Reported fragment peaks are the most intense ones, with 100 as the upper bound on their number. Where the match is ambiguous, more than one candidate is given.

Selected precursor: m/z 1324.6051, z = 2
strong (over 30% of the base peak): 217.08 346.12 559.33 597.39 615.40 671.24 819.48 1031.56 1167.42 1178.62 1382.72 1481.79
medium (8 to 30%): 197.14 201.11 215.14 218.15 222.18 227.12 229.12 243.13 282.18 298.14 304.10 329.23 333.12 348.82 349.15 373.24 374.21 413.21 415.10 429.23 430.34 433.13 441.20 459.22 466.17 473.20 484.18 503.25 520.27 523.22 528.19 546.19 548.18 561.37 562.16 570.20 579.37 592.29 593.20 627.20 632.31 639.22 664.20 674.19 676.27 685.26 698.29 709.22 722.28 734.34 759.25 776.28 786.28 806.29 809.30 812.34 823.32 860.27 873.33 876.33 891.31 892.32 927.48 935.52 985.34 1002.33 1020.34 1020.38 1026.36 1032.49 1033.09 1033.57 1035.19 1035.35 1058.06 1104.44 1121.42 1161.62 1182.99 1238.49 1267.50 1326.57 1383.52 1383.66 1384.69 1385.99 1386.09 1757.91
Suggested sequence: SEEIDDSDEFVGFFPDFIWVVR (0.99)
Modified residues: none; Elemental formula: C124H170N26O39; Theoretical neutral mass: 2647.2118 Da; Source protein: RCG28487 (Gbp7, A6HW64); Position in protein: 160-181; Organism: Rattus norvegicus; Precursor neutral mass: 2647.196 Da
Matched peaks:
217.08 b2
346.12 b3
441.20 b4-H2O
559.33 y4
671.24 b6-H2O
776.28 b7
819.48 y6
891.31 b8
1002.33 b9-H2O
1020.38 b9
1031.56 y8
1161.62 y9-NH3
1167.42 b10
1178.62 y9
1382.72 y11
1481.79 y12
1757.91 y14

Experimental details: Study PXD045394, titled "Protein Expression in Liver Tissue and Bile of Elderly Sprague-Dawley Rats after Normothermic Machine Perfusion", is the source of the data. The biological material was derived from Rattus norvegicus. Protease: trypsin. The instrument was impact II.